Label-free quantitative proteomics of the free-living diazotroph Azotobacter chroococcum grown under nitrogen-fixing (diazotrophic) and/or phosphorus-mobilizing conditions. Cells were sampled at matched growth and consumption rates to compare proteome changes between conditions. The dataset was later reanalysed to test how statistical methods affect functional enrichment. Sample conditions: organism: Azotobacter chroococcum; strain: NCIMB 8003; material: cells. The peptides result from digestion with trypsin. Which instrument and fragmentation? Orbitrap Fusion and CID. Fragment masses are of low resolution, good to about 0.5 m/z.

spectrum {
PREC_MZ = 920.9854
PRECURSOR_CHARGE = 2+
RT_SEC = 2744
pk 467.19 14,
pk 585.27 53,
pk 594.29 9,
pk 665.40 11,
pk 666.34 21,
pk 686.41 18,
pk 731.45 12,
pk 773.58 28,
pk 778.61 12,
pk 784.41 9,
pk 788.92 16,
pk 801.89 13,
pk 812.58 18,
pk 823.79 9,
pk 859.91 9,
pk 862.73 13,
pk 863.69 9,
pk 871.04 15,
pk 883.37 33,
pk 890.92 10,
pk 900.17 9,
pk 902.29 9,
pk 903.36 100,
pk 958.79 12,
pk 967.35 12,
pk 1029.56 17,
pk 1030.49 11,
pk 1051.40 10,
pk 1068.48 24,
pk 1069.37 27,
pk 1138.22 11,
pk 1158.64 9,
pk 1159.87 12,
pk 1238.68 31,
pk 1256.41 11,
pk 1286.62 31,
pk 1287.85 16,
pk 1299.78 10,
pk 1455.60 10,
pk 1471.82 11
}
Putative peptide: QLELAGAEANASTPNVQK, high, 90%
PTMs: none | Theoretical neutral mass: 1839.9327 Da | Bond coverage: 7 of 17 | Observed mass: 1839.956 Da | Order taken from the database: Q1-A5, G6-A7, N10-A11, P14-K18
Fragment ions: 467.19 = b4-NH3 | 585.27 = y5 | 594.29 = b6-H2O | 665.40 = b7-H2O | 666.34 = b7-NH3 | 686.41 = y6 | 773.58 = y7 | 784.41 = a8 | 812.58 = b8 | 883.37 = b9 | 1029.56 = y10 | 1030.49 = y10 isotope | 1051.40 = b11-NH3 | 1068.48 = b11 | 1158.64 = y11 | 1238.68 = b13-H2O | 1286.62 = y13